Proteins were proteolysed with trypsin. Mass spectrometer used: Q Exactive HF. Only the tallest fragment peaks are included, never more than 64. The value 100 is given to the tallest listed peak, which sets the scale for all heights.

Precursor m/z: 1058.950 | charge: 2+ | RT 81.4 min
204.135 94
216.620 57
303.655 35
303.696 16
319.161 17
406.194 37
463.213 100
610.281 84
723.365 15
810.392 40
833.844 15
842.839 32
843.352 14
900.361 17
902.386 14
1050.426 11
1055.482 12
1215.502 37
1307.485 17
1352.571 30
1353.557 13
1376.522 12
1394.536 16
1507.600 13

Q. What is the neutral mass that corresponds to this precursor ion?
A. Multiplying (m/z − 1.00728) by 2 gives a neutral mass of 2115.885 Da.

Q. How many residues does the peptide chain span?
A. The peptide is 20 residues long.

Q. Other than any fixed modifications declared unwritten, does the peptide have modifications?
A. Yes, report deamidation on N4 and carbamidomethylation on C10.

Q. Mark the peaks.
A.
ion	m/z
y2+ +GK	204.14
y3+ +D	319.16
y4+ +S	406.19
y5+ +G	463.21
y6+ +F	610.28
y7+ +L	723.37
y8+ +S	810.39
y10+ +NM	1055.48
y11+ +C[Carbamidomethyl]	1215.50
y12+ +H	1352.57
y16++	842.84
y17++ +N[Deamidated]	900.36
b9+	902.39
b12+ +C[Carbamidomethyl]NM	1307.49
b13+ +S	1394.54
b14+ +L	1507.60
y16-H2O++	833.84
b13-H2O+	1376.52
precursor-NH3++	1050.43

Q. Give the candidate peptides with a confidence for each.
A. FGIN[Deamidated]GSGMHC[Carbamidomethyl]NMSLFGSDGK (0.95)

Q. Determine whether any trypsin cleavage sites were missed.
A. No missed sites.

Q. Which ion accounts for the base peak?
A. The peak at m/z 463.213 belongs to y5+, i.e. the last 5 residues (GSDGK), charge 1+.